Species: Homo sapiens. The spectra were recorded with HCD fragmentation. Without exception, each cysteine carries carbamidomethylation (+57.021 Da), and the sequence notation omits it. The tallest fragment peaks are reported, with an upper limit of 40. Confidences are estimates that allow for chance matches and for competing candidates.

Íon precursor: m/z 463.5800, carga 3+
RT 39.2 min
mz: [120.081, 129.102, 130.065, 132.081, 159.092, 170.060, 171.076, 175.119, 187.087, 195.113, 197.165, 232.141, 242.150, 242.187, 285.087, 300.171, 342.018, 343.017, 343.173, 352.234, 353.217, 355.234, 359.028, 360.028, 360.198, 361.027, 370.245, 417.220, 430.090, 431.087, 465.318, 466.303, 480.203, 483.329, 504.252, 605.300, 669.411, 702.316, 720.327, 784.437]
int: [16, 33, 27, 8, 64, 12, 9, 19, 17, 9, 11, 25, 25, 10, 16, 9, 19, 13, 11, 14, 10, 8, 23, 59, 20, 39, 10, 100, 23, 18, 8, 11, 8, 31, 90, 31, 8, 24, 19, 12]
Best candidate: KLQLWDTSGQGR
Match probability: 99%
Calculated mass: 1387.7208 Da | Mass error: -1.9 ppm | Explained intensity: 61% | Bonds covered: 10 of 11 | Protein match: Ras-related protein Rab-40B (RAB40B, Q12829) | Stretches of unproven order: K1-L2
Annotation: 159.092 Imm-W, 175.119 y1, 232.141 y2, 242.150 int(LQ), 242.187 b2, 300.171 int(LW), 343.173 y3-17, 352.234 b3-18, 353.217 b3-17, 355.234 int(LQL), 360.198 y3, 370.245 b3, 417.220 y4, 465.318 b4-18, 466.303 b4-17, 483.329 b4, 504.252 y5, 605.300 y6, 669.411 b5, 702.316 y7-18, 720.327 y7, 784.437 b6